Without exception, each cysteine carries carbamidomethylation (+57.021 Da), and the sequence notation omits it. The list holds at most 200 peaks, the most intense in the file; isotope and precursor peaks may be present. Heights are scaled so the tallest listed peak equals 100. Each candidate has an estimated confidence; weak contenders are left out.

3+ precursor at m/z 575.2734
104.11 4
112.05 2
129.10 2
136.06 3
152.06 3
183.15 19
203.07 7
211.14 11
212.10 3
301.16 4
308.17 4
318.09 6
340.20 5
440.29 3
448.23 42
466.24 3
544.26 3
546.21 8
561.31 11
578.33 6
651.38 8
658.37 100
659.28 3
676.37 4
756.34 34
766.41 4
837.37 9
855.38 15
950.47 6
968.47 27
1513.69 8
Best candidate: SDDPNKPTIPIFGS(+79.97)R
Est. probability: 0.99
Formula: C72H115N20O27P
Mass error: +0.3 ppm
Share of listed intensity explained: 84%
Bonds covered: 5 of 14
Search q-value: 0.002
Observed mass: 1722.798 Da
Fragment annotation: 183.15 = internal IP-28; 203.07 = b2; 211.14 = internal IP; 212.10 = internal PN; 301.16 = y3-98; 318.09 = b3; 340.20 = internal PNK; 448.23 = y4-98; 546.21 = y4; 561.31 = y5-98; 651.38 = internal PNKPTI; 658.37 = y6-98; 756.34 = y6; 837.37 = b8-18; 855.38 = b8; 968.47 = b9

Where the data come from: Sample origin: Exaiptasia diaphana. Recorded for this sample: material: whole anemones; extract: TiO2 phosphopeptide enrichment after high pH fractionation. The digest was prepared with trypsin. Fragment peaks have been charge-reduced to 1+ wherever their charge could be determined.